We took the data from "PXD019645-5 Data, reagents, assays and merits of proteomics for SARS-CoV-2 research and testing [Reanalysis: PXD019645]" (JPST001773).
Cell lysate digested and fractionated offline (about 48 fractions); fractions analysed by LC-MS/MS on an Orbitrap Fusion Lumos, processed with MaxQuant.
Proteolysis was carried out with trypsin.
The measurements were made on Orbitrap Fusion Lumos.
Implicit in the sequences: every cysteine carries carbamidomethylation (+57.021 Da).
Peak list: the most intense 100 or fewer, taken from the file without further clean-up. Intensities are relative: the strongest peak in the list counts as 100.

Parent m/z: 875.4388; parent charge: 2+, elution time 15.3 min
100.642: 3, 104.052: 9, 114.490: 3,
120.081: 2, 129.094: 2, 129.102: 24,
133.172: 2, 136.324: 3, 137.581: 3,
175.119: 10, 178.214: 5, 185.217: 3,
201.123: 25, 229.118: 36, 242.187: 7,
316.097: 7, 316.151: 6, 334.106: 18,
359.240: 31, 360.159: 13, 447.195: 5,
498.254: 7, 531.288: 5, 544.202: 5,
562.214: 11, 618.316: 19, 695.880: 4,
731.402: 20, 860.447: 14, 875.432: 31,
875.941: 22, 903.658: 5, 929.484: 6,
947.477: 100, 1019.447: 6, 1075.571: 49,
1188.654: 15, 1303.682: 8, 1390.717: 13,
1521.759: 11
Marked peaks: y1 +R at 175.119; y3 +LA at 359.240; y5 +GD at 531.288; y6 +S at 618.316; y7 +L at 731.402; y8 +E at 860.447; y9 +S at 947.477; y10 +K at 1075.571; y11 +L at 1188.654; y12 +D at 1303.682; y14 +M[Oxidation]A at 1521.759; b2 +DL at 229.118; b4 +M[Oxidation]A at 447.195; b5 +D at 562.214; b5-H2O at 544.202; a2 at 201.123; prec++ at 875.432; LK internal at 242.187; M[Oxidation]AD internal at 334.106; Imm-M at 104.052; prec++ iso1 at 875.941
Candidates, best first:
1. DLM[Oxidation]ADLKSELSGDLAR (0.50)
2. DLM[Oxidation]ADLKSEISGDLAR (0.50)
The I/L forms fit the peaks equally well.
Measured neutral mass: 1748.863 Da